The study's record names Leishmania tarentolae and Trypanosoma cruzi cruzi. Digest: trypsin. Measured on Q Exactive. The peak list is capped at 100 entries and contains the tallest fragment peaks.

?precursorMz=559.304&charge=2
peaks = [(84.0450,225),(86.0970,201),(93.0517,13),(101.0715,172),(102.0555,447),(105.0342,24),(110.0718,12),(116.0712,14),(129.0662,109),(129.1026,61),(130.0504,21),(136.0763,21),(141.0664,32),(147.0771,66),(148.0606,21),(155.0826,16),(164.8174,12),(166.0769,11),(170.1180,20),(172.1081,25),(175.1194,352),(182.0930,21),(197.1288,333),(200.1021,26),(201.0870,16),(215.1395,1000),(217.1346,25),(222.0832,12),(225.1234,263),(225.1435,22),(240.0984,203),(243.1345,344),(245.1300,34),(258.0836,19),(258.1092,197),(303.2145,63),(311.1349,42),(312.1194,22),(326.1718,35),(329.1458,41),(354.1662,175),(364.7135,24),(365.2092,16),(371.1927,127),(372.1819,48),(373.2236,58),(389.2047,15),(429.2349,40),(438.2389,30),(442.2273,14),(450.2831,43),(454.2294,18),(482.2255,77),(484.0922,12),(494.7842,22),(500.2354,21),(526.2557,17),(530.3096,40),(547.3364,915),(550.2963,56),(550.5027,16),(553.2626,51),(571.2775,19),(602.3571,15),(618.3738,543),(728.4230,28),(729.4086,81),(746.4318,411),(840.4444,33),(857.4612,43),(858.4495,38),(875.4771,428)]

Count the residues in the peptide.
The peptide is 9 residues long.

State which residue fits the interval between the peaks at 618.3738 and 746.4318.
Gap: 128.0580 | Match: glutamine (Q) | Residue mass: 128.0586

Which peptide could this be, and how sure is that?
1. ELEQAPFKR [99%]

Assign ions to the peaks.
{"y(1) +R": 175.1194, "y(2) +K": 303.2145, "y(3) +F": 450.2831, "y(4) +P": 547.3364, "y(5) +A": 618.3738, "y(6) +Q": 746.4318, "y(7) +E": 875.4771, "y(7)²⁺": 438.2389, "y(8)²⁺ +L": 494.7842, "b(2) +EL": 243.1345, "b(3) +E": 372.1819, "b(4) +Q": 500.2354, "b(5) +A": 571.2775, "y(4)-NH3": 530.3096, "y(6)-NH3": 729.4086, "y(6)-NH3²⁺": 365.2092, "y(7)-H2O": 857.4612, "y(7)-NH3": 858.4495, "y(7)-H2O²⁺": 429.2349, "b(2)-H2O": 225.1234, "b(3)-H2O": 354.1662, "b(4)-H2O": 482.2255, "b(5)-H2O": 553.2626, "a(1)": 102.0555, "a(2)": 215.1395, "p-H2O²⁺": 550.2963, "QA-CO internal": 172.1081, "QA internal": 200.1021, "PF-CO internal": 217.1346, "EQ-H2O internal": 240.0984, "PF internal": 245.1300, "EQ internal": 258.1092, "EQA-H2O internal": 311.1349, "EQA internal": 329.1458, "LEQ internal": 371.1927, "PFK internal": 373.2236, "LEQA internal": 442.2273, "immonium E-H2O": 84.0450, "immonium L/I": 86.0970, "immonium Q": 101.0715}

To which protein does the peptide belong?
Uncharacterized protein (LtaPh_1612200, A0A640KCQ4, Leishmania tarentolae), residues 828 to 836.

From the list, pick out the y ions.
y1, y2, y3, y4, y5, y6, y7 and y8.